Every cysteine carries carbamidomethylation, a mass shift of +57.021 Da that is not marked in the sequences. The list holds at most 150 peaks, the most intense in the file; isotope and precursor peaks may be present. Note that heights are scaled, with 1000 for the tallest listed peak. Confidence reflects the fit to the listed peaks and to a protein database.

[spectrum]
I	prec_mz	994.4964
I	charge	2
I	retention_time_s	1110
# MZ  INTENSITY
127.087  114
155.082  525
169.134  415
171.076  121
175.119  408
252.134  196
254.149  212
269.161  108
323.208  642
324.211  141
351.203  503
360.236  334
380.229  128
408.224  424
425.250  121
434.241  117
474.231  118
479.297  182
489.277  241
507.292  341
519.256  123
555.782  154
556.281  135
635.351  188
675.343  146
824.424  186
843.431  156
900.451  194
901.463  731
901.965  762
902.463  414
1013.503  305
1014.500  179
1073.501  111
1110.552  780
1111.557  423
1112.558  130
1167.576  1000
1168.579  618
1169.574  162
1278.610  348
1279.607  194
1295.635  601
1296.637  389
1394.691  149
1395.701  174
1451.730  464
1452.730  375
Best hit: GEPGPVGVQGPP[+15.9949]GPAGEEGKR
Chance of being right: 0.90
Elemental formula: C84H134N26O30
Calculated mass: 1986.9759 Da
Error: +1.2 ppm
Backbone bonds with an ion: 14 of 20
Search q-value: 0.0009
Source protein: Collagen alpha-1(I) chain (COL1A1, P02452)
Position in protein: 449-469
Organism: Homo sapiens
Observed mass: 1986.978 Da
Residues whose order the peaks leave open: G1-E2, P3-G4, P5-V6, P14-A15, G16-E17, G19-K20
What each peak is: 127.087: int(PG-28), 155.082: int(PG), 171.076: int(P[+15.9949]G), 175.119: y1, 252.134: int(PGP), 254.149: int(GPV), 351.203: int(PGPV), 360.236: y3, 408.224: int(PGPVG), 489.277: y4, 507.292: int(PGPVGV), 519.256: b6-18, 555.782: y11^2+, 556.281: y11^2+ 13C, 675.343: y6, 824.424: y17^2+, 843.431: y8, 900.451: y9, 901.463: y19^2+, 901.965: y19^2+ 13C, 902.463: y19^2+ 13C2, 1013.503: y10, 1014.500: y10 13C, 1110.552: y11, 1111.557: y11 13C, 1112.558: y11 13C2, 1167.576: y12, 1168.579: y12 13C, 1169.574: y12 13C2, 1278.610: y13-17, 1279.607: y13-17 13C, 1295.635: y13, 1296.637: y13 13C, 1394.691: y14, 1395.701: y14 13C, 1451.730: y15, 1452.730: y15 13C

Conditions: Source organism: Homo sapiens. Sample details: material: Achilles tendon; extract: fascicle (laser capture). Protease used: trypsin. The experiment used Q Exactive as its mass spectrometer.